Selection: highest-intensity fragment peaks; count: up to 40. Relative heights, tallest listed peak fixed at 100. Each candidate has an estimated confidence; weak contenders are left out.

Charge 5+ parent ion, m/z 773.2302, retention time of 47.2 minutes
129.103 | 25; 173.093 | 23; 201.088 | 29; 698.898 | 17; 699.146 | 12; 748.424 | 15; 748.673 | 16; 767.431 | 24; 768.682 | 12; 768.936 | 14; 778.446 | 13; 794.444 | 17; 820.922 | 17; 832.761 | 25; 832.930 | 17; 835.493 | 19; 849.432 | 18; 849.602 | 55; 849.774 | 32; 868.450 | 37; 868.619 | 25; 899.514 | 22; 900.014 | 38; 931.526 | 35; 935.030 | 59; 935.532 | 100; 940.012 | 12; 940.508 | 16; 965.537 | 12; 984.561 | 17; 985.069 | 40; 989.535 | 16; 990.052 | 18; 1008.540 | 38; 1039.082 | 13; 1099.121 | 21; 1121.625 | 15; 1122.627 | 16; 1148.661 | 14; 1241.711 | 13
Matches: {"LNGMAMRVPTPNVSVVDLVAELARPTSKEEINAVLK": "tentative, 60%", "other": "tentative, 40%"}
Neutral mass: 3861.115 Da
Explained peaks: y1-18 (129.103), y14^2 (778.446), y16^2 (899.514), y16^2 M+1 (900.014), y17^2 (935.030), y17^2 M+1 (935.532), b27^3 (940.508), y18^2 (984.561)

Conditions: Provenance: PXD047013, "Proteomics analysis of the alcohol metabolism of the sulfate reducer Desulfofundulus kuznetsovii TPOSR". The sample analysed here came from Desulfofundulus sp. TPOSR. Conditions of this sample: strain: TPOSR (DSM 110707); genome: GCF_011393055.1; material: cells; treatment: lactate (20 mM) as electron donor; time: mid-exponential phase. Protease: trypsin. How were the spectra acquired? On Orbitrap Exploris 480, using HCD.